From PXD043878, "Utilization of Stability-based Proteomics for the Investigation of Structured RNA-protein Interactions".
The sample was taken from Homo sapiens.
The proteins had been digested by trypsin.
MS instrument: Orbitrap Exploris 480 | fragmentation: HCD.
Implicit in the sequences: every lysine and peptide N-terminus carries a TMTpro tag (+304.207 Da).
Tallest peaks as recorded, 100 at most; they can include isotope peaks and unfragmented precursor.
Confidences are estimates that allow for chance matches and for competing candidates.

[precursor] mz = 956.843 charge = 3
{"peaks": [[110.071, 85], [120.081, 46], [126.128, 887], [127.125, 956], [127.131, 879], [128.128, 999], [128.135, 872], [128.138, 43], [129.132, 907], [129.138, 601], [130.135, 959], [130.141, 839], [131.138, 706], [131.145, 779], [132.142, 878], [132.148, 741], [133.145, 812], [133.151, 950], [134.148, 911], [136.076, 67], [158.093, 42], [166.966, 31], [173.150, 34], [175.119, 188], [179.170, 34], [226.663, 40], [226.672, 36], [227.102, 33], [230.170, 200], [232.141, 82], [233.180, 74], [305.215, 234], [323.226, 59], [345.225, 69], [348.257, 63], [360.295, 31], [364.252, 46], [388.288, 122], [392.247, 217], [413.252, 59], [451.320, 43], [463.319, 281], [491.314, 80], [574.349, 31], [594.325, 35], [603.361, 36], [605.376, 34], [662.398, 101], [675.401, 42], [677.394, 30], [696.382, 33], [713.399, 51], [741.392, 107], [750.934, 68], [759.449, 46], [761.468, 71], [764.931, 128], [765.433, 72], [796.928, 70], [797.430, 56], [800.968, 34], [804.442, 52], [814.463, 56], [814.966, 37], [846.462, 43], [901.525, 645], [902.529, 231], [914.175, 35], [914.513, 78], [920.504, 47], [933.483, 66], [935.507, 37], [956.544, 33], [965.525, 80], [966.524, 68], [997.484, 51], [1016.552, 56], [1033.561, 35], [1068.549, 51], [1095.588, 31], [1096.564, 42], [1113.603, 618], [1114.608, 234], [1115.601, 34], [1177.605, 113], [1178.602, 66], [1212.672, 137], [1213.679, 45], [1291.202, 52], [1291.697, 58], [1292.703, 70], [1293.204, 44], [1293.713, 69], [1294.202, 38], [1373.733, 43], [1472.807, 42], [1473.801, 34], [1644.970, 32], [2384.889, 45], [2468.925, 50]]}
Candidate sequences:
* SVM[+15.9949]TEEYKVPDGM[+15.9949]VGFIIGR | near certain, 99%
Modifications: oxidation on M3 and oxidation on M13
Chemical formula: C115[13C]14H208N26[15N]4O38S2
Monoisotopic mass: 2867.5058 Da
Backbone bonds with an ion: 12 of 19
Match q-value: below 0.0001
Source protein: Far upstream element-binding protein 1 (FUBP1, Q96AE4)
Residues: 99-118
Species: Homo sapiens
Residues whose order the peaks leave open: M3-E6, Y7-K8, P10-D11, G12-M13, F16-I17
Marked peaks:
y(1): 175.12
y(2): 232.14
y(3): 345.23
y(5): 605.38
y(6): 662.40
y(7): 761.47
y(9): 965.53
y(11): 1177.61
b(1): 392.25
b(2): 491.31
b(6): 997.48
b(8)^2: 796.93
b(9)^2: 846.46
y(1)-17: 158.09
y(9)-64: 901.53
y(10)-64: 1016.55
y(11)-64: 1113.60
y(12)-64: 1212.67
y(13)-64: 1644.97
b(3)-64: 574.35
b(4)-64: 675.40
b(5)-64: 804.44
b(6)-64: 933.48
a(1): 364.25
a(2): 463.32
p-64^3: 935.51
imm(F): 120.08
imm(Y): 136.08
cleaved tag: 305.22
tag reporter: 126.13
tag reporter: 127.13
tag reporter: 127.13
tag reporter: 128.13
tag reporter: 128.14
tag reporter: 128.14
tag reporter: 129.13
tag reporter: 129.14
tag reporter: 130.14
tag reporter: 130.14
tag reporter: 131.14
tag reporter: 131.15
tag reporter: 132.14
tag reporter: 132.15
tag reporter: 133.15
tag reporter: 133.15
tag reporter: 134.15
b(8)^2 13C: 797.43
y(9)-64 13C: 902.53
y(9) 13C: 966.52
y(11)-64 13C: 1114.61
y(11) 13C: 1178.60
y(12)-64 13C: 1213.68